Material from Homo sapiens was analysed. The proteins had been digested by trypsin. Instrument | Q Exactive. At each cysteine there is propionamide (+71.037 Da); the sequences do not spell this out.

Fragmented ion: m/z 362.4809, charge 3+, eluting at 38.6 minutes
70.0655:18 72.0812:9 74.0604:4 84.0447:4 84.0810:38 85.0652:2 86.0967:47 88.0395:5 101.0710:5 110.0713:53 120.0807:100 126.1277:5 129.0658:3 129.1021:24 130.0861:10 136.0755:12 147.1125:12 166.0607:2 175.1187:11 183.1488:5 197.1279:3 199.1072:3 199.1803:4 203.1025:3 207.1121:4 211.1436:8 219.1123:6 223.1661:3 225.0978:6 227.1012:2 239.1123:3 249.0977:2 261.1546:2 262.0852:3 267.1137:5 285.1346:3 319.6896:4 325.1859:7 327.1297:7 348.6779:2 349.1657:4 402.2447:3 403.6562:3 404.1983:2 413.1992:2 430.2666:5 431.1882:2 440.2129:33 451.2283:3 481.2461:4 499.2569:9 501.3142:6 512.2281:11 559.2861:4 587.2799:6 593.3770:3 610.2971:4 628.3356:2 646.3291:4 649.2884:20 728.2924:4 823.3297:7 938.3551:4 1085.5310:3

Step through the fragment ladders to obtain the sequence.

Precursor m/z 362.4809, charge 3+, neutral mass 1084.421 Da.

The y ions, taken from the C-terminus, build up from water plus a proton (19.018):
y1 175.1187: +156.1009 = R
y2 349.1657: +174.0470 = C(+71.04)
y3 512.2281: +163.0624 = Y
y4 649.2884: +137.0603 = H
y5 823.3297: +174.0413 = C(+71.04)
y6 938.3551: +115.0254 = D
Last y ion to MH+: 147.07 = F

The peptide assignment is FDCHYCR, for which the calculated mass is 1084.422 Da.

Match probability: 99%
Marked peaks: 88.04 (Imm-D), 110.07 (Imm-H), 120.08 (Imm-F), 136.08 (Imm-Y), 175.12 (y1), 349.17 (y2), 403.66 (y5-NH3^2), 512.23 (y3), 649.29 (y4), 823.33 (y5), 938.36 (y6)